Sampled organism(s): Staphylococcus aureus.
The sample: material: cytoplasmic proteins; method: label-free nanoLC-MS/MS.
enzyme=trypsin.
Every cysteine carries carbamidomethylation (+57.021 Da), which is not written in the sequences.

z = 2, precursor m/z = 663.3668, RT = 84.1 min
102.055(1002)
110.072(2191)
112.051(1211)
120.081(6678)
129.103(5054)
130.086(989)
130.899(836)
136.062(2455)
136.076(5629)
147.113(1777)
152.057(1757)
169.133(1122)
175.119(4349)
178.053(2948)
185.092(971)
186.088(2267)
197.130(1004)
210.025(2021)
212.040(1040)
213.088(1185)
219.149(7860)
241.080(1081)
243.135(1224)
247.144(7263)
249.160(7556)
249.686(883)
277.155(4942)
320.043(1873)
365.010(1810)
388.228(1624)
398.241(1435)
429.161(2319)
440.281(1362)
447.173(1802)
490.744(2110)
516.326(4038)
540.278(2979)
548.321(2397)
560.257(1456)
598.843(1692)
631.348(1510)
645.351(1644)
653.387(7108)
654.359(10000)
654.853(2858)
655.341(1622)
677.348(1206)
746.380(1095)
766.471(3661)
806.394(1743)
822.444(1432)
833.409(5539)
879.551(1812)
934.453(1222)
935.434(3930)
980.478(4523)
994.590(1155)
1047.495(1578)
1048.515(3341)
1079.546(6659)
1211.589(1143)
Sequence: ETTDLLHKVNR
Conf.: very likely, 90%
Mods: none; Elemental formula: C56H96N18O19; Theoretical neutral mass: 1324.7099 Da; Mass error: +6.9 ppm; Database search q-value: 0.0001; Measured neutral mass: 1324.719 Da
Identified fragments:
- 175.12: y1
- 388.23: y3
- 516.33: y4
- 653.39: y5
- 766.47: y6
- 879.55: y7
- 440.28: y7++
- 994.59: y8
- 548.32: y9++
- 598.84: y10++
- 447.17: b4
- 560.26: b5
- 213.09: b2-H2O
- 429.16: b4-H2O
- 102.06: a1
- 654.36: p-H2O++
- 654.85: p-NH3++
- 110.07: Imm-H